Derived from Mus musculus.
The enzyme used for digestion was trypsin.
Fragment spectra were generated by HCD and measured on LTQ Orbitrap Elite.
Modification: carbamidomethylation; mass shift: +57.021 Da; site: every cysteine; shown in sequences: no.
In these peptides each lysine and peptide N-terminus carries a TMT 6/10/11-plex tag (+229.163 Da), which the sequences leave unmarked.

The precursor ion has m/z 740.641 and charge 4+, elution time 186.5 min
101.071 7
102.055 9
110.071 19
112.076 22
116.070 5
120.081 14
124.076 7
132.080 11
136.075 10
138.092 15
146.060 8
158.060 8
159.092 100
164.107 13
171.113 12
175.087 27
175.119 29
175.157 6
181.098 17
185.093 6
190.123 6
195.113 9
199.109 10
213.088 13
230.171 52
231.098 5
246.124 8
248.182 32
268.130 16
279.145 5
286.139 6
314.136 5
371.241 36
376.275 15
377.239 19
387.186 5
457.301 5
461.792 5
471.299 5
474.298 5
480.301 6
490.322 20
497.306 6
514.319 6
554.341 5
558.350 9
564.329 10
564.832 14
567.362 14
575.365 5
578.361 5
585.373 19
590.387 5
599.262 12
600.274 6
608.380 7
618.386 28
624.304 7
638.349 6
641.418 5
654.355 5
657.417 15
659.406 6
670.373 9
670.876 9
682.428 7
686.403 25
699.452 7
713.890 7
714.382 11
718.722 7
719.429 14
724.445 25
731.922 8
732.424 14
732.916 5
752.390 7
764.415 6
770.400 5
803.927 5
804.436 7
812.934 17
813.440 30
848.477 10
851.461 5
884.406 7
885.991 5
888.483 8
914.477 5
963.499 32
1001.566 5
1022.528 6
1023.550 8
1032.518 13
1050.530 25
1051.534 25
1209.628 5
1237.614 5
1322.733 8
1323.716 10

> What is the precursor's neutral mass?
Multiplying (m/z − 1.00728) by 4 gives a neutral mass of 2958.535 Da.

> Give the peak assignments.
101.07 (Q immonium), 102.06 (E immonium), 120.08 (F immonium), 159.09 (W immonium), 175.12 (y_1), 230.17 (whole tag), 268.13 (int PTS-18), 286.14 (int PTS), 314.14 (int PDT), 371.24 (y_6(2+)), 377.24 (b_1), 387.19 (int DTGL), 490.32 (b_2), 514.32 (y_4-17), 564.33 (y_10(2+)), 564.83 (y_10(2+) M+1), 567.36 (int PLTVR), 590.39 (a_3), 618.39 (b_3), 670.37 (y_12(2+)), 670.88 (y_12(2+) M+1), 713.89 (y_13(2+)), 719.43 (b_4), 724.45 (y_6-17), 764.42 (y_14(2+)), 803.93 (y_15-18(2+)), 804.44 (y_15-17(2+)), 812.93 (y_15(2+)), 813.44 (y_15(2+) M+1), 848.48 (b_5), 963.50 (b_6), 1032.52 (b_7-18), 1050.53 (b_7), 1051.53 (b_7 M+1)

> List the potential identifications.
FLQTEDSWVPTSPDTGLDPLTVRR (99%)